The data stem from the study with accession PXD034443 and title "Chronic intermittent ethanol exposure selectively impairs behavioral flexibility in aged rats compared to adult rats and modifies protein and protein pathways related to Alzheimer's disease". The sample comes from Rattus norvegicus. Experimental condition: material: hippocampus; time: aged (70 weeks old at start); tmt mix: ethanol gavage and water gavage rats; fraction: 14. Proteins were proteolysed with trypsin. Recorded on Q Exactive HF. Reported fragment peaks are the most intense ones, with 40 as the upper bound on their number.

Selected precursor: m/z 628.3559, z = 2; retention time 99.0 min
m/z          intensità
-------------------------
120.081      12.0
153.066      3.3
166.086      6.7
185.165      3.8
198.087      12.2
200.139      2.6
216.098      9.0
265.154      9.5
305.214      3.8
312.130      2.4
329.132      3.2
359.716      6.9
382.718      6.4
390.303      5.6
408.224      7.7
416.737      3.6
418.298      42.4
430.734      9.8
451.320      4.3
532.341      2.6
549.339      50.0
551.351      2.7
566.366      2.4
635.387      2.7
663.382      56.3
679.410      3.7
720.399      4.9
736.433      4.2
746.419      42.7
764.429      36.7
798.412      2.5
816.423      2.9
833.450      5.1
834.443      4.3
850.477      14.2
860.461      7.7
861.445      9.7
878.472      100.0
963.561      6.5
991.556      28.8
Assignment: [+304.2071]-LMNTNLVF
Probability: 0.99
Modified residues: a TMTpro tag on the N-terminus | Chemical formula: C51[13C]7H95N11[15N]2O15S | Monoisotopic mass: 1254.6967 Da | Precursor mass error: +0.4 ppm | Cleavages seen: 7 of 7 | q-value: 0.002 | Measured neutral mass: 1254.697 Da | Order not fixed by the main ion series: none
Peak labels: b5 (878.47) | b3 (663.38) | b2 (549.34) | b4-H2O (746.42) | b1 (418.30) | b4 (764.43) | b6 (991.56) | a5 (850.48) | internal NT-H2O (198.09) | imm F (120.08) | b5-NH3 (861.45) | y2 (265.15) | internal NT (216.10) | b5-H2O (860.46) | y1 (166.09) | a6 (963.56) | a1 (390.30) | a4 (736.43) | tag ion (305.21) | a3 (635.39)